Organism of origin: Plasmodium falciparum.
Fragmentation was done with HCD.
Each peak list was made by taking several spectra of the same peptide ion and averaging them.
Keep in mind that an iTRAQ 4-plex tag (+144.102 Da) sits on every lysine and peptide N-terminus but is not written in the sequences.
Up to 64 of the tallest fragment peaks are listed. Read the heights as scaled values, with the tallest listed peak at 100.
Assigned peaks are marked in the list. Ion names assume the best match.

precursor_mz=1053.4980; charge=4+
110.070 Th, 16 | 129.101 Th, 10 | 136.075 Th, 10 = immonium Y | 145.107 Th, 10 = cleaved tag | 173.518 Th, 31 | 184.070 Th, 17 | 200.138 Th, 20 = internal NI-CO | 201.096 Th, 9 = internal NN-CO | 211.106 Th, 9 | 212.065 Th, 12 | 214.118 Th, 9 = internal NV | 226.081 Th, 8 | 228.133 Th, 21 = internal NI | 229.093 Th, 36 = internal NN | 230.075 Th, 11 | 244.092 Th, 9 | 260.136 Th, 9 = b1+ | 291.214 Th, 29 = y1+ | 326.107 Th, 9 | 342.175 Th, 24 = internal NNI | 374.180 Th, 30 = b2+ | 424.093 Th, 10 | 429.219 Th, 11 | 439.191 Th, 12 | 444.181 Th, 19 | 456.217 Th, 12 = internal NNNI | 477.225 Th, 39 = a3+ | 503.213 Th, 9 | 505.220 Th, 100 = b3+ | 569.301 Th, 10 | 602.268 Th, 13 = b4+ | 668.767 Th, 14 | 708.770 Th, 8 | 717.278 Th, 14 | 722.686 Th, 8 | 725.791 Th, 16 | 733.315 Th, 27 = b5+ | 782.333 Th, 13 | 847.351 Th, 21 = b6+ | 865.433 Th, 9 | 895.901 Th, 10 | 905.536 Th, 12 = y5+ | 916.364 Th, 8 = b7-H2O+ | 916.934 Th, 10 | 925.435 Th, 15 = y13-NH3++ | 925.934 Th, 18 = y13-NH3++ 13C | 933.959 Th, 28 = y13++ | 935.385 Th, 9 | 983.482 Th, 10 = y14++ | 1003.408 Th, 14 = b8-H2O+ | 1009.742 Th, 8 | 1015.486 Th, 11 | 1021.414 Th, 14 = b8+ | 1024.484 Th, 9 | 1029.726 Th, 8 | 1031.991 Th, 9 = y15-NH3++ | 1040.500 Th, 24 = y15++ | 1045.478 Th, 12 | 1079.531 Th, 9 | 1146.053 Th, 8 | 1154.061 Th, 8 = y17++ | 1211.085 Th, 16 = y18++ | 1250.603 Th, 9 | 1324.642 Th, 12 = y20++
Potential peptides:
- DNMPMNSSSNNNININNINVNNNNNNNYNNNKK (good, 90%)
Theoretical neutral mass: 4209.9630 Da
Cleavages seen: 15 of 32